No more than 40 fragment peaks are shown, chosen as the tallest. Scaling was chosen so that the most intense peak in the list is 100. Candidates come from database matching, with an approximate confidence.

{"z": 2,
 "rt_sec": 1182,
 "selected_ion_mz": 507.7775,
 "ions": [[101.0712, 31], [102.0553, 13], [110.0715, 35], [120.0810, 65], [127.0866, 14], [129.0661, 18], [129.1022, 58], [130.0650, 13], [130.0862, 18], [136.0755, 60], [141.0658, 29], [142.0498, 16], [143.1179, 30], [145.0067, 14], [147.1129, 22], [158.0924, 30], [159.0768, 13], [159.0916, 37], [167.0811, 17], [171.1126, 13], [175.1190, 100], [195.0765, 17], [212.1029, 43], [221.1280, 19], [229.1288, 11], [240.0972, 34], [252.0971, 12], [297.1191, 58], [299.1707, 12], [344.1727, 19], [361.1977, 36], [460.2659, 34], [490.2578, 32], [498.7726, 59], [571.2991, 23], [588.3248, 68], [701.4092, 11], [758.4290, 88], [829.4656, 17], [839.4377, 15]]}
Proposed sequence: [Carbamidomethyl]-QAGLQVWR
Confidence: 0.75
What each peak is:
m/z 101.0712: Imm-Q
m/z 129.0661: internal-AG
m/z 143.1179: internal-GL-CO
m/z 158.0924: a1
m/z 159.0916: Imm-W
m/z 171.1126: internal-GL
m/z 175.1190: y1
m/z 229.1288: a2
m/z 240.0972: b2-NH3
m/z 297.1191: b3-NH3
m/z 299.1707: internal-GLQ
m/z 344.1727: y2-NH3
m/z 361.1977: y2
m/z 460.2659: y3
m/z 498.7726: prec-H2O^2
m/z 571.2991: y4-NH3
m/z 588.3248: y4
m/z 701.4092: y5
m/z 758.4290: y6
m/z 829.4656: y7

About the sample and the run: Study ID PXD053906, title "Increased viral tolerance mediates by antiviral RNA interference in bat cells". The sample was obtained from Pteropus alecto. PaKi cells infected with SINV-GFP (MOI 0.5, 24 h); lysates immunoprecipitated with J2 anti-dsRNA or IgG on Protein A/G beads, eluted in SDS buffer; nanoLC-MS/MS on Easy-nLC 1000 with Q Exactive; label-free intensity quantification. Experimental condition: strain: PaKi (bat kidney cell line); material: cell lysate immunoprecipitate; treatment: Sindbis virus (SINV-GFP) infection; dose: MOI 0.5; time: 24 h post infection; extract: J2 anti-dsRNA antibody pull-down. Digestion protease: trypsin. Fragment spectra were generated by HCD and measured on Q Exactive HF.